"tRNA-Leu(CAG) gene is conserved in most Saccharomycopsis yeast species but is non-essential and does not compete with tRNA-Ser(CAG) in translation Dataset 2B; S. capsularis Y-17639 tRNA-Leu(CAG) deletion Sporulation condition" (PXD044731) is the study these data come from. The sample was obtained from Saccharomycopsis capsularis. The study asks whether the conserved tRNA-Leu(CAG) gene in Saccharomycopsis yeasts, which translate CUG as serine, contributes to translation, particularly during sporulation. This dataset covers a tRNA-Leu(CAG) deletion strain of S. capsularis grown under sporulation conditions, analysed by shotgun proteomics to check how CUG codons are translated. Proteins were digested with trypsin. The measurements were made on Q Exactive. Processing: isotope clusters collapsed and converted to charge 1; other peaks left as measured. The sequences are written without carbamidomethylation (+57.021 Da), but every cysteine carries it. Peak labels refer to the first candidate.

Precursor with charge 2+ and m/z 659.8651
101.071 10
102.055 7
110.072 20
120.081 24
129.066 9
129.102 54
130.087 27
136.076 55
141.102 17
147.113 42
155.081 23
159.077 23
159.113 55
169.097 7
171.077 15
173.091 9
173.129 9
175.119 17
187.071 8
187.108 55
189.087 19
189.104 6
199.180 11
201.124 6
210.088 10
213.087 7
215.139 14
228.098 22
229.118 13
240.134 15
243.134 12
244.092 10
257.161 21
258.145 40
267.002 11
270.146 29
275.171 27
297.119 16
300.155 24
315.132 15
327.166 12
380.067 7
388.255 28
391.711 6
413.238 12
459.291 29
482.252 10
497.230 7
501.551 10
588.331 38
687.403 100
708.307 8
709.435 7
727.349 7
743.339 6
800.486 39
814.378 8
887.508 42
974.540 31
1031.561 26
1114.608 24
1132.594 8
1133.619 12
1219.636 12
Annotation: 101.071: immonium Q; 129.102: y1-H2O; 130.087: y1-NH3; 147.113: y1; 159.113: a2; 169.097: b2-H2O; 187.108: b2; 257.161: y2-H2O; 258.145: y2-NH3; 270.146: b3-H2O; 275.171: y2; 327.166: b4-H2O; 388.255: y3; 459.291: y4; 887.508: y8; 974.540: y9; 1031.561: y10; 1114.608: y11-H2O; 1219.636: y12
Top hit: VSTGSAITE(+14.02)AIQK
How sure: 60%